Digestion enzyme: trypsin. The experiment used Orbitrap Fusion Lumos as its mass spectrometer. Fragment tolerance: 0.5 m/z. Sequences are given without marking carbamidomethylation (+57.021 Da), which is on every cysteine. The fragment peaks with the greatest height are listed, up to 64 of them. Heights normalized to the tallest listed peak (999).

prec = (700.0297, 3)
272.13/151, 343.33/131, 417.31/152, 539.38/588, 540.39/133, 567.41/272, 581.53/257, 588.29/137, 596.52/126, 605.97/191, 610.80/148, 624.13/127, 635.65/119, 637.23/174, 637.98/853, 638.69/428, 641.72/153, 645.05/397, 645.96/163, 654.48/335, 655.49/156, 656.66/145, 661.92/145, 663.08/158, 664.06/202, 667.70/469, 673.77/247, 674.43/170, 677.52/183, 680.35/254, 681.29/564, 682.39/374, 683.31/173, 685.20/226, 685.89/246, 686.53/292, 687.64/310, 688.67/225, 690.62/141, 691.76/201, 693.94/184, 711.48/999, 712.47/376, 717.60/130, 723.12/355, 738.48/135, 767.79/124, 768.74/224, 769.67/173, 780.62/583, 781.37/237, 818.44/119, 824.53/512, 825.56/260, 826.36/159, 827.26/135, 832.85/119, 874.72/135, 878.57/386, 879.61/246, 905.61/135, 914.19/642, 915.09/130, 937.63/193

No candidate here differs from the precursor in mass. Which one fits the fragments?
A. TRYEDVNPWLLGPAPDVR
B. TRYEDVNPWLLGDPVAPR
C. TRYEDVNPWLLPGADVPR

(B)
Matched ions (b and y): 12 for A, 17 for B and 12 for C.

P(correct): 0.99
Assigned peaks: 272.13 [y2]; 343.33 [y3]; 539.38 [y5]; 654.48 [y6]; 711.48 [y7]; 824.53 [y8]; 937.63 [y9]; 667.70 [y12^2+]; 717.60 [y13^2+]; 581.53 [b9^2+]; 637.98 [b10^2+]; 723.12 [b12^2+]; 780.62 [b13^2+]; 914.19 [b16^2+]; 878.57 [b15^2+ or b7]; 540.39 [y5 isotope]; 655.49 [y6 isotope]; 712.47 [y7 isotope]; 825.56 [y8 isotope]